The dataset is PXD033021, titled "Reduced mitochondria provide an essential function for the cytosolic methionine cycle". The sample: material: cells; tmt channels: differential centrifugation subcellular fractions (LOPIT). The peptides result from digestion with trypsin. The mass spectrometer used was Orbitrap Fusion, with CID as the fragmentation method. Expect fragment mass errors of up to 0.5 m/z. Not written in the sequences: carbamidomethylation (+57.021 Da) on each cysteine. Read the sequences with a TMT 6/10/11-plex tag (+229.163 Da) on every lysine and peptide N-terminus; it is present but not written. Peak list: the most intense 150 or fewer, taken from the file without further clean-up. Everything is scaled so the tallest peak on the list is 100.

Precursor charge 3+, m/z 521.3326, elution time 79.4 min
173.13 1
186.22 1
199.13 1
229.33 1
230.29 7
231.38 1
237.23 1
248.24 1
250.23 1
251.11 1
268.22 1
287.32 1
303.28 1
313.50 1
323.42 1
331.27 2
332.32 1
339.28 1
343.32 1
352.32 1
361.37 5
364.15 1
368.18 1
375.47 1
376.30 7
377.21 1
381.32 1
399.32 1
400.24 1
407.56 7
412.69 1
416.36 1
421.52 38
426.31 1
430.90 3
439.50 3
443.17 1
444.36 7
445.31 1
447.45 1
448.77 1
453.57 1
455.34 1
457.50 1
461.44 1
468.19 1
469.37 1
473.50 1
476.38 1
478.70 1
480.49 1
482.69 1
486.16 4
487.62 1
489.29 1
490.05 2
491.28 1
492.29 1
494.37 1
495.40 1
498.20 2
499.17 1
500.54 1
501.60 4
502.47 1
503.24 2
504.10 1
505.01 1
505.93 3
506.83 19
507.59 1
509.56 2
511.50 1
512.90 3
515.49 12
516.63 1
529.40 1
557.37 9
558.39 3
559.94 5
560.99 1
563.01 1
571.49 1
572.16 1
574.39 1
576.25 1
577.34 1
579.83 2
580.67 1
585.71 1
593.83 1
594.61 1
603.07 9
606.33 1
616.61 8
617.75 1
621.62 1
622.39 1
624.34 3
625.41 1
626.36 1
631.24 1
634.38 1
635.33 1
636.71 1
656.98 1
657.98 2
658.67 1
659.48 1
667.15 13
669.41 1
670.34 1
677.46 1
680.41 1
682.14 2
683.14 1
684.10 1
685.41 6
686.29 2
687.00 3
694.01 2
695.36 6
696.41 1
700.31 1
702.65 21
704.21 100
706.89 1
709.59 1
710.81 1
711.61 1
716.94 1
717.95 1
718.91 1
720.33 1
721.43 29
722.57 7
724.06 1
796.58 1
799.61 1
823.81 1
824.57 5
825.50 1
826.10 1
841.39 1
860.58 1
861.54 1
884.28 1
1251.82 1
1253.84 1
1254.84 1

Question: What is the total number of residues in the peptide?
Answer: Number of residues: 9.

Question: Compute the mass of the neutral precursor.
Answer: The value is 1560.976 Da, the product of (m/z − 1.00728) and 3.

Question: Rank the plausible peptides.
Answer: TILQRPTFK - confident

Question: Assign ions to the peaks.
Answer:
- b1, 331.27
- y4 2+, 361.37
- y1, 376.30
- y1 isotope, 377.21
- b5 2+, 421.52
- y5 2+, 439.50
- b2, 444.36
- b2 isotope, 445.31
- prec-H2O 3+, 515.49
- b3, 557.37
- b3 isotope, 558.39
- y7 2+, 559.94
- y8 2+, 616.61
- y3, 624.34
- y3 isotope, 625.41
- b4, 685.41
- b4 isotope, 686.29
- y4, 721.43
- y4 isotope, 722.57
- b5-NH3, 824.57
- b5-NH3 isotope, 825.50

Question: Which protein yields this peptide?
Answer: X-ray repair cross-complementing protein 5 (PAPYR_6894, A0ABQ8UHH6), residues 253 to 261.

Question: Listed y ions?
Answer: y1, y3, y4, y5, y7 and y8.

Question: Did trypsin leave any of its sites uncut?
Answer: None present.